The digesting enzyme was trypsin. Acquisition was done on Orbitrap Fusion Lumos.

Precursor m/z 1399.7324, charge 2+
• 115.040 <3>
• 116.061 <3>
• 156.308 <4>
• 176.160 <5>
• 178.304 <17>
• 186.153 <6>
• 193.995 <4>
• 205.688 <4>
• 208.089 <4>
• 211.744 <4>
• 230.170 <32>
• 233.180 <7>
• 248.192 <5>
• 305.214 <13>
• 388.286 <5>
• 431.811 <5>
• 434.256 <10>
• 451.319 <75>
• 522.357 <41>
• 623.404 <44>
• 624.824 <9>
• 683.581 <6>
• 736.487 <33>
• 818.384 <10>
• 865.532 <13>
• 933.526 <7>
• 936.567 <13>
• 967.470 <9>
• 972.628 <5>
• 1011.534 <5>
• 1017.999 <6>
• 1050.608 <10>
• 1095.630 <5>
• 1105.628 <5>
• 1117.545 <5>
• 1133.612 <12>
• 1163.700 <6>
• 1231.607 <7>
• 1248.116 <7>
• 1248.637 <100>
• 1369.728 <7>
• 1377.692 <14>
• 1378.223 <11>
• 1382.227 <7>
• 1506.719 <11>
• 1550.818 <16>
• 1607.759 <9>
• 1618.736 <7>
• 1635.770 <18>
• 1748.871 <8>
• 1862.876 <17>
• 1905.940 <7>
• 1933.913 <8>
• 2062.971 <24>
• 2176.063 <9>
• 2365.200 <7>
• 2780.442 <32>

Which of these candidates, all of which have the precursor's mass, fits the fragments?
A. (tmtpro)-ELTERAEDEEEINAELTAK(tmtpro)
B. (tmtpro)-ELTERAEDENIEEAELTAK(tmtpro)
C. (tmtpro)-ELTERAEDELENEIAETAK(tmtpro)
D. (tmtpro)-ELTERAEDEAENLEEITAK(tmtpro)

Selected: A, (tmtpro)-ELTERAEDEEEINAELTAK(tmtpro).

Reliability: 0.99
Fragment assignments:
305.214  tag ion
434.256  b1
451.319  y1
522.357  y2
623.404  y3
736.487  y4
818.384  b11²⁺
865.532  y5
933.526  b5
936.567  y6
967.470  b14²⁺
1050.608  y7
1117.545  y17-H2O²⁺
1133.612  b7
1163.700  y8
1231.607  b8-NH3
1248.637  b8
1377.692  b9
1506.719  b10
1550.818  y11
1607.759  a11
1618.736  b11-NH3
1635.770  b11
1748.871  b12
1862.876  b13
1905.940  a14
1933.913  b14
2062.971  b15
2176.063  b16
2365.200  y18